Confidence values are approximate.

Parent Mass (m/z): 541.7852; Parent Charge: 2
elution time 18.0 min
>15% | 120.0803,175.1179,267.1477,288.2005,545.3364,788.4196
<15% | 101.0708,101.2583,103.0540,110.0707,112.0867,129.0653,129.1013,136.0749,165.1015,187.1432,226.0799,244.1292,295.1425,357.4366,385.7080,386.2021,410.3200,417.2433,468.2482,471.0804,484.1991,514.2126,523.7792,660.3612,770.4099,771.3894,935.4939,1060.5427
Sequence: FFQDKELR (secure, 99%)
Modifications: none
Precursor mass error: +0.2 ppm
From protein: TBC1 domain family member 5 (TBC1D5, Q92609)
Location: 153-160
Organism: Homo sapiens
Explained peaks:
ion	m/z
Q immonium	101.07
R-17 immonium	112.09
F immonium	120.08
y1	175.12
internal DK	244.13
a2	267.15
y2	288.20
b2	295.14
y6-18^2	385.71
y6-17^2	386.20
y3	417.24
y7^2	468.25
y4	545.34
y5	660.36
y6-18	770.41
y6-17	771.39
y6	788.42
y7	935.49

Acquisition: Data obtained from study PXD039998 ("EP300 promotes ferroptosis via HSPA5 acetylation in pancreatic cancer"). Species: Homo sapiens. The digest was prepared with trypsin. Data were collected with HCD fragmentation on Q Exactive.